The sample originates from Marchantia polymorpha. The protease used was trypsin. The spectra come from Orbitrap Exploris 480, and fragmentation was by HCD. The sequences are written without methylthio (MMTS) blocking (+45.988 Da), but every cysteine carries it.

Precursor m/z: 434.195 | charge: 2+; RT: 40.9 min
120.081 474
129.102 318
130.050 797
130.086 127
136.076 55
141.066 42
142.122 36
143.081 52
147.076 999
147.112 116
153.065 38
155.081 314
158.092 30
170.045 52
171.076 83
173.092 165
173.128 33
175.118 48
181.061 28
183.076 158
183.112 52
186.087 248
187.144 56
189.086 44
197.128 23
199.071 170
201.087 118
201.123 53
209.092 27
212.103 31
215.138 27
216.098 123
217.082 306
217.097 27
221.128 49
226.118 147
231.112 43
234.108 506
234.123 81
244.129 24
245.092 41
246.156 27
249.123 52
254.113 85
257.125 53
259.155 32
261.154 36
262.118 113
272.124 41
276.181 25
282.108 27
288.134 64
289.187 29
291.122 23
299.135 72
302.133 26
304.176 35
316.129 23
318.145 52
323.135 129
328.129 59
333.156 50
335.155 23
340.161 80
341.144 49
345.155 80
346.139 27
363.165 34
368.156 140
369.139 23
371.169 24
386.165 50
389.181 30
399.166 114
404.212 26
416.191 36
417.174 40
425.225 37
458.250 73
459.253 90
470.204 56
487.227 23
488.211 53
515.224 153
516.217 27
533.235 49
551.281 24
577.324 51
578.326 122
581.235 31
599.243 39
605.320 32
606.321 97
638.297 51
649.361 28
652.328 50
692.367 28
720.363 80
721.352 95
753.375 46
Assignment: EAANFTSQ
Probability correct: 0.99
Theoretical neutral mass: 866.3770 Da
Bonds covered: 6 of 7
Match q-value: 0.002
Observed mass: 866.375 Da
Cleavage: one end was not made by the enzyme
Residues whose order the peaks leave open: E1-A2
Fragment matches: Imm-F = 120.081 | y1-NH3 = 130.050 | internal AA = 143.081 | y1 = 147.076 | internal AN-CO = 158.092 | internal TS-H2O = 171.076 | a2 = 173.092 | b2-H2O = 183.076 | internal AN = 186.087 | internal TS = 189.086 | b2 = 201.087 | y2-H2O = 216.098 | y2-NH3 = 217.082 | internal FT-CO = 221.128 | internal FT-H2O = 231.112 | y2 = 234.108 | internal NF-CO = 234.123 | a3 = 244.129 | internal FT = 249.123 | b3-H2O = 254.113 | internal AAN = 257.125 | internal NF = 262.118 | b3 = 272.124 | internal ANF = 333.156 | y3 = 335.155 | internal NFT-H2O = 345.155 | internal NFT = 363.165 | b4-H2O = 368.156 | b4-NH3 = 369.139 | b4 = 386.165 | b5-H2O = 515.224 | b5 = 533.235